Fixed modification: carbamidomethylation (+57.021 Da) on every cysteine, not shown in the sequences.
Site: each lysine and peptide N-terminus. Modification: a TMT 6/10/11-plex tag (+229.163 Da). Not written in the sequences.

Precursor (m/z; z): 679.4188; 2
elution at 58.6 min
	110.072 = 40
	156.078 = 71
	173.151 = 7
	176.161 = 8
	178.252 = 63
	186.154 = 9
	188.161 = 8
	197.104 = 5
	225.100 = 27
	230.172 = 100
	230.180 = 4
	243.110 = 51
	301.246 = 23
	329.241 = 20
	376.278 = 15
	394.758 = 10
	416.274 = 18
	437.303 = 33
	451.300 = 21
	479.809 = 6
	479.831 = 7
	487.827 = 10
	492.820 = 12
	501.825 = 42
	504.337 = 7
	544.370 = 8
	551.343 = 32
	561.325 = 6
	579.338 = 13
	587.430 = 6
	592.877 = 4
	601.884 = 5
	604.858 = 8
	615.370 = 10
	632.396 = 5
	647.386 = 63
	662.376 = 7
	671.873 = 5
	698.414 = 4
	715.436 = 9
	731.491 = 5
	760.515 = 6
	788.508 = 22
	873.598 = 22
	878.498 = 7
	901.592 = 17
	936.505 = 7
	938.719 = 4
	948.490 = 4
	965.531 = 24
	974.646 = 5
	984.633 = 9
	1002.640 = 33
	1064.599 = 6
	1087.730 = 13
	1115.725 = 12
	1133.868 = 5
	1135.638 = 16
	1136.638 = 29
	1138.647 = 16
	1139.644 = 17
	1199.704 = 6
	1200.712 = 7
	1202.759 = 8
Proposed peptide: KSGGITISH (confidence 99%)
Modified residues: only the fixed ones | Mass error: +7.3 ppm | Share of listed intensity explained: 49% | Taxon: Desulfitobacterium hafniense | Cleavage: one end was not made by the enzyme | Residues the ladder does not order: S2-G3
Fragment ions: y1 at 156.078; y2 at 243.110; b1 at 587.430; b3 at 731.491; b4 at 788.508; b4^2 at 394.758; b5 at 901.592; b5^2 at 451.300; b6 at 1002.640; b6^2 at 501.825; b7 at 1115.725; b8 at 1202.759; b8^2 at 601.884; y2-18 at 225.100; b6-18 at 984.633; b6-18^2 at 492.820; b8-18^2 at 592.877; a4 at 760.515; a5 at 873.598; a6 at 974.646; a7 at 1087.730; imm(H) at 110.072; tag ion at 230.172

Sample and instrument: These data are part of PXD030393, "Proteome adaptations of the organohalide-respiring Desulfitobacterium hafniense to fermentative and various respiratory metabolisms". Source organism: Desulfitobacterium hafniense DCB-2. The sample: strain: DCB-2; material: cells; extract: OFF-Gel peptide fraction; fraction: 12. Protease used: trypsin. Tandem mass spectra were obtained on Orbitrap Fusion Lumos by means of HCD fragmentation.